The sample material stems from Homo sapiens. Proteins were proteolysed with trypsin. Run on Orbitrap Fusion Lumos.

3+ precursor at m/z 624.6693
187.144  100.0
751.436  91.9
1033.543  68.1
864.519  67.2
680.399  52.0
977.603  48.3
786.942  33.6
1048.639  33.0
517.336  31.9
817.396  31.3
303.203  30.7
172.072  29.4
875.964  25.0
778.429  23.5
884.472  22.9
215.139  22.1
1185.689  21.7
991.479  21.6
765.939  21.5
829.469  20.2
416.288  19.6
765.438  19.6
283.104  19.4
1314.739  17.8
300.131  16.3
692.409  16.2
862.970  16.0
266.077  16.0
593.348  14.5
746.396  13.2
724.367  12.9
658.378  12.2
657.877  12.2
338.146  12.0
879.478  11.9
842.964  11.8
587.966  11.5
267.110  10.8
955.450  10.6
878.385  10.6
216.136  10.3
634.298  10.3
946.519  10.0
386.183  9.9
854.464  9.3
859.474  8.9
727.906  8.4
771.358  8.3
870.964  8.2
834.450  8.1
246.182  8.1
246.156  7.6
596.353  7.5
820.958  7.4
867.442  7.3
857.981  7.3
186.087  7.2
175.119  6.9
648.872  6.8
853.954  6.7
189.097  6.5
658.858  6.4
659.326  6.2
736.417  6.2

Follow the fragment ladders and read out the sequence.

The precursor appears at m/z 624.6693 with charge 3+; its neutral mass is 1870.986 Da.

y ions: C-terminus first, starting mass water plus a proton (19.018):
y2 246.182: +227.164 = a gap that may be K + V (this step gives no order)
y3 303.203: +57.021 = G
y4 416.288: +113.085 = L/I
y5 517.336: +101.048 = T
y6 680.399: +163.063 = Y
y7 751.436: +71.037 = A
y8 864.519: +113.083 = L/I
y9 977.603: +113.084 = L/I
y10 1048.639: +71.036 = A
y11 1185.689: +137.050 = H
y12 1314.739: +129.050 = E
From the last y ion to the whole peptide (MH+): 557.25 = an unresolved gap

Start at 1.007 (a proton) and follow the b series from the N-terminus:
b2 172.072: +171.065 = a gap that may be G + N (this step gives no order)
b3 300.131: +128.059 = Q

Between the cleavages of b 300.131 and y 1314.739, by the precursor mass: 258.13 = an unresolved gap

Sequence with mass gaps: <171.065>Q<258.13>EHALLAYTLG<227.164>. Leu and Ile weigh the same, so both are written L.

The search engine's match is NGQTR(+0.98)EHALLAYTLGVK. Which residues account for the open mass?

The gap of 171.065 is NG, calculated 171.064.
The gap of 258.13 is TR(+0.98), calculated 258.133.
The gap of 227.164 is VK, calculated 227.163.
Whole peptide: calculated 1870.990 Da, measured 1870.986.

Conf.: probable
Peak identities: 172.072 is b2+ | 186.087 is internal-GQ | 187.144 is internal-TL-CO | 215.139 is internal-TL | 246.182 is y2+ | 267.110 is internal-EH | 283.104 is b3-NH3+ | 300.131 is b3+ | 303.203 is y3+ | 338.146 is internal-EHA | 416.288 is y4+ | 517.336 is y5+ | 593.348 is y11++ | 648.872 is y12-H2O++ | 657.877 is y12++ | 658.378 is y12++ 13C | 680.399 is y6+ | 727.906 is y13-NH3++ | 736.417 is y13++ | 751.436 is y7+ | 778.429 is y14-NH3++ | 786.942 is y14++ | 864.519 is y8+ | 870.964 is y16-NH3++ | 879.478 is y16++ | 977.603 is y9+ | 1048.639 is y10+ | 1185.689 is y11+ | 1314.739 is y12+